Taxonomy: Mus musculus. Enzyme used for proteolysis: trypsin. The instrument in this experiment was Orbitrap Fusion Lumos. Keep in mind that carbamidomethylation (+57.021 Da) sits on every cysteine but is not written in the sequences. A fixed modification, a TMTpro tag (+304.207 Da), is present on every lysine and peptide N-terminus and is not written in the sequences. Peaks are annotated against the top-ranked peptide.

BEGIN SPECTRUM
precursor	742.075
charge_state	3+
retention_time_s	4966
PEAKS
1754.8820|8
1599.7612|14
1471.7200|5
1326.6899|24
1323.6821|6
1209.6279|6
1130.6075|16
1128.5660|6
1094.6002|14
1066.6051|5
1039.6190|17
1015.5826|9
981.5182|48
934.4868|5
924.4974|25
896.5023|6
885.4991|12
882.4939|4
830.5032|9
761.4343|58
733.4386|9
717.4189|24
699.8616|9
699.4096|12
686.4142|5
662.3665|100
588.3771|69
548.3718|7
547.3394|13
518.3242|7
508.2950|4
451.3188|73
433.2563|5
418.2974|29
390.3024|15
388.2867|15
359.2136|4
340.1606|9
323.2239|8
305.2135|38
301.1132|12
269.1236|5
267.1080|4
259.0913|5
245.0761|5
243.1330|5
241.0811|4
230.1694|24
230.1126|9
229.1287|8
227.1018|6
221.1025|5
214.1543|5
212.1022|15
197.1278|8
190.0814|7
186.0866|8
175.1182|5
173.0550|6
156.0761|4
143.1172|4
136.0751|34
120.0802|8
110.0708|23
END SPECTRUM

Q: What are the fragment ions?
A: 110.07 [Imm-H], 136.08 [Imm-Y], 173.06 [int(N[Deamidated]G)], 186.09 [int(GQ)], 243.13 [int(IE)], 245.08 [int(ED)], 267.11 [int(EH)], 301.11 [int(N[Deamidated]GQ)], 305.21 [intact tag], 359.21 [y3^2+], 390.30 [a1], 418.30 [b1], 451.32 [y1], 508.30 [y6^2+], 547.34 [b2], 588.38 [y2], 662.37 [b3], 699.41 [y3-18], 717.42 [y3], 733.44 [a4], 761.43 [b4], 830.50 [y4], 896.50 [a5], 924.50 [b5], 981.52 [b6], 1015.58 [y6], 1066.61 [a7], 1094.60 [b7], 1130.61 [y7], 1209.63 [b8]

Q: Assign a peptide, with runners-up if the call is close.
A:
1) IEDVYGLN[Deamidated]GQIEHK, probability 99%